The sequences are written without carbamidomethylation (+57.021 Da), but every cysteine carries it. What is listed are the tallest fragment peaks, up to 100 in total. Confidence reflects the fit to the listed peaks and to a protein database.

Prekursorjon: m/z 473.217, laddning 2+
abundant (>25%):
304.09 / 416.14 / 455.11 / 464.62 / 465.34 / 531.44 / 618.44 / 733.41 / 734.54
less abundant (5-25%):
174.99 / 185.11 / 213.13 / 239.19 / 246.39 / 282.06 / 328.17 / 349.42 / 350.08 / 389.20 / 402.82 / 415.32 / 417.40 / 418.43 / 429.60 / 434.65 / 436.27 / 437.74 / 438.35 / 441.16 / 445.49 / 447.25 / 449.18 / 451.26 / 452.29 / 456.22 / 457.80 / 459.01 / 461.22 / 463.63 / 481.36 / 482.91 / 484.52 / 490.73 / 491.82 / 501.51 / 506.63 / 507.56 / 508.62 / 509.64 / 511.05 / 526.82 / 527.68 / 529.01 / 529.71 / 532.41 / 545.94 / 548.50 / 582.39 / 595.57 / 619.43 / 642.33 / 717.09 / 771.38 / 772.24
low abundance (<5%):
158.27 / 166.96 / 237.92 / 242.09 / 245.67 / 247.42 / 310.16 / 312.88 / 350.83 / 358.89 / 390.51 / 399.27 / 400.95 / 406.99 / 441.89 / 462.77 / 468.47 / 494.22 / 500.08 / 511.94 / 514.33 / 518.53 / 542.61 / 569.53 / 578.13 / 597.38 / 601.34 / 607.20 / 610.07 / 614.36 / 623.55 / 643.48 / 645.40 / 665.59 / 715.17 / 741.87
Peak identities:
parent-H2O^2+: 464.62
y5: 618.44
y6: 733.41
y4: 531.44
y2: 304.09
b3: 328.17
b2: 213.13
y4 13C: 532.41
y3: 417.40
b7: 771.38
a2: 185.11
b6: 642.33
b4: 415.32
b3-H2O: 310.16
Top candidate: DPDSNIER - firm, 98%
Formula: C37H60N12O17; Explained intensity: 30%; Protein's organism: Rhizobium johnstonii; Neutral mass: 944.419 Da

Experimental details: The biological source of the sample is Rhizobium johnstonii 3841. The sample: strain: 3841; material: bacterial cells (nodule bacteroids mixed with free-living cells); mix: unlabelled pea nodule bacteroids vs 15N-labelled free-living cells (AMS with succinate). The proteins were cleaved with trypsin. Acquired on LTQ Orbitrap with CID. Fragment tolerance: 0.5 m/z.